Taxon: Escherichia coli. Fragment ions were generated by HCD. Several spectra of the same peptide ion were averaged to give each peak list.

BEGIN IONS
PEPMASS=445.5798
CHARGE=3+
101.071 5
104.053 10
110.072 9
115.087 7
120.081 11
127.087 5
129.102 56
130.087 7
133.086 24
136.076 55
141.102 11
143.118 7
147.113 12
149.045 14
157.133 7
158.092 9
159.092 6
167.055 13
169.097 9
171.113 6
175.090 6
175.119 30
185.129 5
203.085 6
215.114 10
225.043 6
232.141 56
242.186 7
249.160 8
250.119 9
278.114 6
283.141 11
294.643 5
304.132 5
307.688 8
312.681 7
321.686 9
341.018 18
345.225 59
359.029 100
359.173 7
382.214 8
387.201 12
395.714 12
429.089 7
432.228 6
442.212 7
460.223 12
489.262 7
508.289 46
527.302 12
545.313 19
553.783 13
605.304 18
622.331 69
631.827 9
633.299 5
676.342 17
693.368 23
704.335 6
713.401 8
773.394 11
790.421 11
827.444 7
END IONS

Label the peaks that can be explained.
175.119: y1, 232.141: y2, 345.225: y3, 508.289: y4, 622.331: y5, 693.368: y6, 790.421: y7, 395.714: y7^2, 242.186: b2, 545.313: b5, 321.686: b6^2, 713.401: b7, 827.444: b8, 158.092: y1-NH3, 215.114: y2-NH3, 605.304: y5-NH3, 676.342: y6-NH3, 773.394: y7-NH3, 387.201: y7-NH3^2, 527.302: b5-H2O, 312.681: b6-H2O^2, 141.102: int. PA-CO, 143.118: int. IG-CO, 169.097: int. PA, 171.113: int. IG, 175.090: int. AM-CO, 203.085: int. AM, 250.119: int. NY-CO, 278.114: int. NY, 283.141: int. PAN, 304.132: int. AMT, 432.228: int. KAMT, 104.053: Imm-M, 136.076: Imm-Y

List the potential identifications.
LKAMTPANYIGR
Match confidence: high

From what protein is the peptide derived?
Adenylosuccinate lyase (purB, P0AB89), residues 436 to 447.

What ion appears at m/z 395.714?
mz=395.714; ion=y7^2; description=the last 7 residues (PANYIGR), charge 2+